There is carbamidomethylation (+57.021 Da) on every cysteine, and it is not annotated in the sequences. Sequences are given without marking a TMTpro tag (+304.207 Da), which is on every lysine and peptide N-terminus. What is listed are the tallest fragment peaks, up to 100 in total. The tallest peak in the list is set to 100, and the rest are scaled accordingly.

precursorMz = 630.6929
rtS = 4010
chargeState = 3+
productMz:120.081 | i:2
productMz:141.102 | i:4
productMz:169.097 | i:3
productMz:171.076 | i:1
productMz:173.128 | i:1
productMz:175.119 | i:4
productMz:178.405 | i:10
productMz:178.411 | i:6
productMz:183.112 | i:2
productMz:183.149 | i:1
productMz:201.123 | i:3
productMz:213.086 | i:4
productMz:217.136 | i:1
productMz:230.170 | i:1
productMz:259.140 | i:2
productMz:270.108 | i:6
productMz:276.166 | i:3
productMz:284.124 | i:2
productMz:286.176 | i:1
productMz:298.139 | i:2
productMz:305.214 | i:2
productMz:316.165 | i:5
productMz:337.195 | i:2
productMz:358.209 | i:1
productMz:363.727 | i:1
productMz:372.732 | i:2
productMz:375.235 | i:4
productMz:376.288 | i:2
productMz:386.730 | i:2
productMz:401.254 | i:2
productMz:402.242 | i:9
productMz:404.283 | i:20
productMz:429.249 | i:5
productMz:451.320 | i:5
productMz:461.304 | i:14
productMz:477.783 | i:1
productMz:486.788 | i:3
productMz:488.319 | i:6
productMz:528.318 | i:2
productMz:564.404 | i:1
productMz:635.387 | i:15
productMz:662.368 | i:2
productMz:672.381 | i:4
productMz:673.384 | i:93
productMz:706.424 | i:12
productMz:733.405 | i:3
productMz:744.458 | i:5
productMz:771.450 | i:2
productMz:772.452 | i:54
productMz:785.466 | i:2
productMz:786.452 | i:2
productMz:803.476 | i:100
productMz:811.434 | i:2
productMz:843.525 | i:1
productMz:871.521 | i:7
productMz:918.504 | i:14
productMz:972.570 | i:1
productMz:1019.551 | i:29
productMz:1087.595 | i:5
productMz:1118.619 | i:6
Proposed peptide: VGPDVVTDPAFLVTR
Probability: 0.99
Modifications: only the fixed ones
Error: -0.8 ppm
Matched intensity: 89%
Backbone bonds with an ion: 13 of 14
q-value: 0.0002
From protein: U3 small nucleolar ribonucleoprotein protein IMP3 (IMP3, Q9NV31)
Protein positions: 138-152
Neutral mass: 1889.057 Da
Order not fixed by the main ion series: P3-D4
Labelled peaks: imm(F) = 120.08, int PA-CO = 141.10, int PA = 169.10, int VT-CO = 173.13, y1 = 175.12, int VT-H2O = 183.11, int VT = 201.12, int PD = 213.09, y2-NH3 = 259.14, int GPD = 270.11, y2 = 276.17, int DPA = 284.12, cleaved tag = 305.21, int PAF = 316.17, y3-NH3 = 358.21, y3 = 375.24, a1 = 376.29, y7++ = 402.24, b1 = 404.28, int PAFL = 429.25, b2 = 461.30, y4 = 488.32, int PAFLV = 528.32, y5 = 635.39, b4 = 673.38, y6 = 706.42, a5 = 744.46, b5 = 772.45, y7-H2O = 785.47, y7-NH3 = 786.45, y7 = 803.48, a6 = 843.53, b6 = 871.52, y8 = 918.50, b7 = 972.57, y9 = 1019.55, b8 = 1087.60, y10 = 1118.62

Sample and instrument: The sample is from Homo sapiens. enzyme=trypsin. How were the spectra acquired? On Orbitrap Fusion Lumos, using HCD.